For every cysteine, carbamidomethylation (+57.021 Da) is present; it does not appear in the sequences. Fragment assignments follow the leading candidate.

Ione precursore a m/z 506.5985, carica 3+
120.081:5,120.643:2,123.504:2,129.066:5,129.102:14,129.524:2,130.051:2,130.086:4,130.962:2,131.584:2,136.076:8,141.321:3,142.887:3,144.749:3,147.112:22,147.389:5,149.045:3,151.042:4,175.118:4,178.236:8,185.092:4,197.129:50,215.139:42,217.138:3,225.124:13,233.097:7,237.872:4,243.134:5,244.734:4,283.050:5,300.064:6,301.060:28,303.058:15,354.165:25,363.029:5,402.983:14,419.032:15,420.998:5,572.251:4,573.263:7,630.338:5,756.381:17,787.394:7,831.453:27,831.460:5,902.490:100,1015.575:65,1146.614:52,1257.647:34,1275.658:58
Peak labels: y1 +K 147.112; y7 831.453; y8 +A 902.490; y9 +L 1015.575; y10 +M 1146.614; y11 +E 1275.658; b2 +EI 243.134; y1-H2O 129.102; y1-NH3 130.086; y11-H2O 1257.647; b2-H2O 225.124; b3-H2O 354.165; a2 215.139; int AG 129.066
Call: EIEMLAGRPCTLK
Estimated probability: 99%
Mods: only the fixed ones
Monoisotopic mass: 1516.7742 Da
Matched intensity: 64%
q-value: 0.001
Species: Trichoplusia ni
Measured neutral mass: 1516.774 Da

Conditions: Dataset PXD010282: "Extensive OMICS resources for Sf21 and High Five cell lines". The study's record names Spodoptera frugiperda and Trichoplusia ni. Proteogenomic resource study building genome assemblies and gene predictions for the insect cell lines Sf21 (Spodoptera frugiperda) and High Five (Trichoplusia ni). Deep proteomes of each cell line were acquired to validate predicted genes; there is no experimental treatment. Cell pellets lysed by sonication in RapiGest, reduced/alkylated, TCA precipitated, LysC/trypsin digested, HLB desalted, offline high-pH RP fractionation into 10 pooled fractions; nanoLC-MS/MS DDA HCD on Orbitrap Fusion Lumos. Experimental condition: strain: High Five; material: cells; extract: tryptic peptides, high pH reversed-phase prefractionated; method: MaxQuant Andromeda peak list, HCD FTMS. Enzyme used for proteolysis: trypsin. Where isotope peaks gave a fragment's charge, it was converted to its singly charged m/z.